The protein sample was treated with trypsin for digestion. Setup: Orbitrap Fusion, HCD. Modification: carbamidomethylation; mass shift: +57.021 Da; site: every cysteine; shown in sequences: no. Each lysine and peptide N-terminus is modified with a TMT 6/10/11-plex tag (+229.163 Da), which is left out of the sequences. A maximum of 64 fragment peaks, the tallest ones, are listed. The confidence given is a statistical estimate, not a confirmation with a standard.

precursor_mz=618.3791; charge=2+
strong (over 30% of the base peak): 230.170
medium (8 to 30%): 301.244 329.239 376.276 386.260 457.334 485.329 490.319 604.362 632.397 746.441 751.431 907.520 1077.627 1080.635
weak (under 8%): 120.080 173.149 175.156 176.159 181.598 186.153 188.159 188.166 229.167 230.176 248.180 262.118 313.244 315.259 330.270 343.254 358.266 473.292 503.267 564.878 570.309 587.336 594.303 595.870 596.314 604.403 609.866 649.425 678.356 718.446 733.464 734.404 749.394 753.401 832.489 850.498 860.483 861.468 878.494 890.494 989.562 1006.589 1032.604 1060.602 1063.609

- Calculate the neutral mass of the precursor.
  (m/z − 1.00728) × 2 = 1234.744 Da.

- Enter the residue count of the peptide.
  Residue count: 7.

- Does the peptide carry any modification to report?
  Modifications to report: none.

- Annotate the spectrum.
  120.08 Imm-F | 230.17 intact tag | 262.12 FN internal | 301.24 a1 | 329.24 b1 | 358.27 a2 | 376.28 y1 | 386.26 b2 | 457.33 a3 | 473.29 y2-NH3 | 485.33 b3 | 490.32 y2 | 587.34 y3-NH3 | 604.36 y3 | 604.40 a4 | 609.87 precursor-NH3++ | 632.40 b4 | 718.45 a5 | 734.40 y4-NH3 | 746.44 b5 | 751.43 y4 | 832.49 a6 | 850.50 y5 | 860.48 b6 | 890.49 y6-NH3 | 907.52 y6

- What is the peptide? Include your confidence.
  VGVFNNK 99%

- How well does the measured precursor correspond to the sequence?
  m/z (calc) = 618.3793; error = -0.2 ppm.